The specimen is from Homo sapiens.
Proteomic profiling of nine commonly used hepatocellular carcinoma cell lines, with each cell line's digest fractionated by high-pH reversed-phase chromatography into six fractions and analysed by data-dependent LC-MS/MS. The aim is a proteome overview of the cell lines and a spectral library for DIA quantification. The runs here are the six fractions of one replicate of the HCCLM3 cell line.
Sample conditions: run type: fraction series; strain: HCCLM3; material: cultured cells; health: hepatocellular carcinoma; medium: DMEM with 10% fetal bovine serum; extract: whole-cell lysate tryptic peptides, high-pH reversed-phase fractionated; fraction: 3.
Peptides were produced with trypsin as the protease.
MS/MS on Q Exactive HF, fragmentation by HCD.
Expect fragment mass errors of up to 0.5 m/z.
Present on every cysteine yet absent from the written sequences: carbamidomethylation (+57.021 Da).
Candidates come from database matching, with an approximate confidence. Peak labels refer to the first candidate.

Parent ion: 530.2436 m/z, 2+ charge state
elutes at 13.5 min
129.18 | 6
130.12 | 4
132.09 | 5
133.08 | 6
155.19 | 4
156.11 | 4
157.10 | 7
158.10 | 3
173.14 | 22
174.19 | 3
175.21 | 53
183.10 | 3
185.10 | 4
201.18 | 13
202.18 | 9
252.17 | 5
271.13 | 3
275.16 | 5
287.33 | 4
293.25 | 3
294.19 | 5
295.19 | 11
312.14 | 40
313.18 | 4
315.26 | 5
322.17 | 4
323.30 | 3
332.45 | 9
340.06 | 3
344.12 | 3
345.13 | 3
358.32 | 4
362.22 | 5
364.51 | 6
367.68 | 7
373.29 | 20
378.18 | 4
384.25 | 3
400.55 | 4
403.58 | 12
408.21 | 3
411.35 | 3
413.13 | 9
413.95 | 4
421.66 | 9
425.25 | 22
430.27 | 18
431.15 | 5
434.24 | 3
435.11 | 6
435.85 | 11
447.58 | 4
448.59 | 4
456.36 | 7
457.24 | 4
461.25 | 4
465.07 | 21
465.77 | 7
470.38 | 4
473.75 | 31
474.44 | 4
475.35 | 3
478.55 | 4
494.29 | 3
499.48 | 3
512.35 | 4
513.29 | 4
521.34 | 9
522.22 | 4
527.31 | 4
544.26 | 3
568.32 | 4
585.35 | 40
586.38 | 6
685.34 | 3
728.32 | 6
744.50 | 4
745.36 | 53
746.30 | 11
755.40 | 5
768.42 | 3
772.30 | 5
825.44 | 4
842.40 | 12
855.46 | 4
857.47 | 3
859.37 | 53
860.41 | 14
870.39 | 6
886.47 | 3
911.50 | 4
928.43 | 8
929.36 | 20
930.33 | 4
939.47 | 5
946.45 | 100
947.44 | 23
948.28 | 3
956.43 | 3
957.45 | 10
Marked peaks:
mz,ion
157.10,y1-H2O
173.14,a2
175.21,y1
183.10,b2-H2O
201.18,b2
294.19,y2-H2O
295.19,y2-NH3
312.14,y2
315.26,b3
373.29,y5²⁺
425.25,y3
430.27,y6²⁺
473.75,y7²⁺
521.34,parent-H2O²⁺
568.32,y4-NH3
585.35,y4
586.38,y4 M+1
728.32,y5-NH3
745.36,y5
746.30,y5 M+1
842.40,y6-NH3
859.37,y6
860.41,y6 M+1
928.43,y7-H2O
929.36,y7-NH3
930.33,y7-NH3 M+1
946.45,y7
947.44,y7 M+1
ID: ISNCCIHR - 0.99
Molecular formula: C41H70N16O13S2
Mass error: -2.2 ppm
Share of listed intensity explained: 63%
From protein: ERBB receptor feedback inhibitor 1 (ERRFI1, Q9UJM3)
Order not fixed by the main ion series: none